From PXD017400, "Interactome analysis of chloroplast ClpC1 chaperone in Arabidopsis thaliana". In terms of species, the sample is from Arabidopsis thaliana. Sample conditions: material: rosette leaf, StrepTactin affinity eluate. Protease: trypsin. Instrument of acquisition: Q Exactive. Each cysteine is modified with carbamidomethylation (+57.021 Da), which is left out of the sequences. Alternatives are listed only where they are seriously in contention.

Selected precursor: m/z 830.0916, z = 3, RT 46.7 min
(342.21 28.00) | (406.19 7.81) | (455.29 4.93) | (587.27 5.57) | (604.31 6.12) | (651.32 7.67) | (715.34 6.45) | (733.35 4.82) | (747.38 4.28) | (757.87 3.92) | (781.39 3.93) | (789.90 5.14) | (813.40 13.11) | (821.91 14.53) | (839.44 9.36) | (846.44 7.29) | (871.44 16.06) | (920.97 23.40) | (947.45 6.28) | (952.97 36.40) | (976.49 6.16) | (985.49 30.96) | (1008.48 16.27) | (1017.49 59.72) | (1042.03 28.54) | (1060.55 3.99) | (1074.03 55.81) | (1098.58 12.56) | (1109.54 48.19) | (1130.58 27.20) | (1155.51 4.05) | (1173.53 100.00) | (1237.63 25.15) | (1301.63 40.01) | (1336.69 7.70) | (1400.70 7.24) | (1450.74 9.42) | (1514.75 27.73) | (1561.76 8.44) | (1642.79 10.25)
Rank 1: DILLEYVQNVKPEFM[Oxidation]EMFVK (confidence 65%); or DILLEYVQNVKPEFMEM[Oxidation]FVK (confidence 30%)
Ions assigned for the leading candidate:
342.21 → internal NVK
455.29 → b4
587.27 → y9++
651.32 → y10++
757.87 → y12++
789.90 → y13-CH4SO++
813.40 → y13-NH3++
821.91 → y13++
839.44 → y14-CH4SO++
871.44 → y14++
920.97 → y15-CH4SO++
947.45 → y7
952.97 → y15++
985.49 → y16-CH4SO++
1008.48 → y16-H2O++
1017.49 → y16++
1042.03 → y17-CH4SO++
1074.03 → y17++
1098.58 → y18-CH4SO++
1109.54 → y9-CH4SO
1130.58 → y18++
1155.51 → y9-H2O
1173.53 → y9
1237.63 → y10-CH4SO
1301.63 → y10
1336.69 → y11-CH4SO
1400.70 → y11
1450.74 → y12-CH4SO
1514.75 → y12
1642.79 → y13